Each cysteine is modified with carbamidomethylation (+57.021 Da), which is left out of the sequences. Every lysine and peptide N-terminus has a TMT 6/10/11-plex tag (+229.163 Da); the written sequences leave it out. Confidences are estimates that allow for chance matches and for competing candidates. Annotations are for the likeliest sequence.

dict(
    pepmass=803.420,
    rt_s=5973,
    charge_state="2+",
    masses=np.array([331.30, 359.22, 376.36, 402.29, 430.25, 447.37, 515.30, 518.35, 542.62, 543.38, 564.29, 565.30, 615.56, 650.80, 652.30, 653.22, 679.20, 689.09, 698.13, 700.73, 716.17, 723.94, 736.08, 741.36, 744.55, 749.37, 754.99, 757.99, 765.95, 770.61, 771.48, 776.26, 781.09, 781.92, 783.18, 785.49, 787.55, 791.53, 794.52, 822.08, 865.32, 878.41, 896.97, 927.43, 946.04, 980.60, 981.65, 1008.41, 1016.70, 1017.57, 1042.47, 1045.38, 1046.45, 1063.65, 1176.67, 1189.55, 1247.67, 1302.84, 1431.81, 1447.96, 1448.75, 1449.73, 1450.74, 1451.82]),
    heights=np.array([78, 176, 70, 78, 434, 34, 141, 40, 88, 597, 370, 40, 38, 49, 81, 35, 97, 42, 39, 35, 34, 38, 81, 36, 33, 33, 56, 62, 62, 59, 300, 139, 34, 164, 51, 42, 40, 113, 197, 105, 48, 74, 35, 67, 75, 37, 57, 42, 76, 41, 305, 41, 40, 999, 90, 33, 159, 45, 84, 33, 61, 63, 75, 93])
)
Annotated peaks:
  564.29 y4
  679.20 y5
  1063.65 y9
  1176.67 y10
  1247.67 y11
  359.22 b1
  430.25 b2
  543.38 b3
  741.36 b5
  927.43 b7
  1042.47 b8
  1189.55 b9
  1302.84 b10
  1431.81 b11
  331.30 a1
  402.29 a2
  515.30 a3
  794.52 prec-H2O++
  565.30 y4 M+1
Assignment: EAIPTGEDFIER, 99%
PTMs: only the fixed ones; Explained intensity: 58%; Taxon: Paratrimastix pyriformis; Order not fixed by the main ion series: P4-T5, G6-E7

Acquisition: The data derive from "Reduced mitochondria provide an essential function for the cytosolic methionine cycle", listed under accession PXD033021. The biological source of the sample is Paratrimastix pyriformis. Conditions of this sample: material: cells; tmt channels: differential centrifugation subcellular fractions (LOPIT). The digestion used trypsin. Instrument: Orbitrap Fusion, CID. Fragment m/z values are accurate only to about 0.5.